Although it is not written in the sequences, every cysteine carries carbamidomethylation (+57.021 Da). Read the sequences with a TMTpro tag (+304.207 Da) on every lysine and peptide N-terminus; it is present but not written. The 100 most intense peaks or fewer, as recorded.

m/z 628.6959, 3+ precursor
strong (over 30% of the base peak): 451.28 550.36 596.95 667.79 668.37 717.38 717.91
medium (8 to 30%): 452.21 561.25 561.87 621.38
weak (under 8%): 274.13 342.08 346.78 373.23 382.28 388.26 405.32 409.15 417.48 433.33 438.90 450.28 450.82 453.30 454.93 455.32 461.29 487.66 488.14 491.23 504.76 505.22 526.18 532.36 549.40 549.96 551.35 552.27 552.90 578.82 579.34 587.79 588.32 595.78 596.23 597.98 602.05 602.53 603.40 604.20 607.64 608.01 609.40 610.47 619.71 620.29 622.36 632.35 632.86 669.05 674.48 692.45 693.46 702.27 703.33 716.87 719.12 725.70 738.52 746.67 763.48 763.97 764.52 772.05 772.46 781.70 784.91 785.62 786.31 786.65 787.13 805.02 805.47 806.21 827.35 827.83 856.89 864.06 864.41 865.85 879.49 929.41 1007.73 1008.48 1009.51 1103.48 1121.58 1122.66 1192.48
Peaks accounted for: 451.28 y1, 550.36 y2, 621.38 y3, 692.45 y4, 763.48 y5, 1008.48 b6, 504.76 b6^2+, 596.95 b8^2+, 632.35 b9^2+, 667.79 b10^2+, 717.38 b11^2+, 532.36 y2-H2O, 561.25 b7^2+ or y8^2+, 452.21 y1 isotope, 551.35 y2 isotope, 622.36 y3 isotope, 693.46 y4 isotope, 1009.51 b6 isotope
Candidate sequences:
- YAQPDEIAAAVK (99%)
Mods: only the fixed ones; Elemental formula: C73[13C]14H140N16[15N]4O25; Precursor mass error: +0.5 ppm; Share of listed intensity explained: 72%; Bond coverage: 6 of 11; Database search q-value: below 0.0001; Species: Streptomyces formicae

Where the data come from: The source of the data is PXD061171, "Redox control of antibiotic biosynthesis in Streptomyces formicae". Taxon: Streptomyces formicae. Sample conditions: material: whole-cell biomass; medium: SFM agar; time: 5 days growth. The digestion used trypsin. The measurements used Orbitrap Eclipse as the mass spectrometer and CID for fragmentation. Fragments were measured at unit resolution, so match them within 0.5 m/z.